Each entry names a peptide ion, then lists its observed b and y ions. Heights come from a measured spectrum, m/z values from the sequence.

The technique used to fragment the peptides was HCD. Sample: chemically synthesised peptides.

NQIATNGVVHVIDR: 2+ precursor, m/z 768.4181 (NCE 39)
• 175.119; 100 y1
• 243.109; 99 b2
• 356.193; 27 b3
• 403.230; 16 y3
• 639.357; 14 y5
• 738.426; 16 y6
• 894.516; 22 y8
• 1008.559; 19 y9
• 1109.606; 35 y10
• 1180.643; 42 y11
• 1293.727; 22 y12

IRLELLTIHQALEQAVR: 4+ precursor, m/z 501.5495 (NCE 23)
• 175.119; 13 y1
• 237.145; 6 y4^2
• 274.187; 12 y2
• 345.224; 36 y3
• 369.747; 6 b6^2
• 420.271; 5 b7^2
• 473.283; 57 y4
• 510.972; 5 b13^3
• 512.319; 12 b4
• 526.286; 10 y9^2
• 582.828; 4 y10^2
• 602.326; 29 y5
• 609.372; 19 b10^2
• 610.360; 5 b16^3
• 625.403; 35 b5
• 633.352; 40 y11^2
• 644.890; 100 b11^2
• 689.894; 15 y12^2
• 701.432; 65 b12^2
• 738.487; 6 b6
• 765.954; 39 b13^2
• 829.983; 10 b14^2

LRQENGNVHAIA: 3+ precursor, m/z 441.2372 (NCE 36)
• 199.629; 9 b3^2
• 203.139; 9 y2
• 264.150; 5 b4^2
• 270.192; 68 b2
• 321.172; 4 b5^2
• 349.683; 8 b6^2
• 398.251; 51 b3
• 406.704; 13 b7^2
• 411.235; 20 y4
• 456.238; 9 b8^2
• 510.303; 5 y5
• 524.768; 29 b9^2
• 527.294; 85 b4
• 560.286; 8 b10^2
• 641.337; 22 b5
• 698.358; 30 b6
• 812.401; 64 b7
• 911.469; 100 b8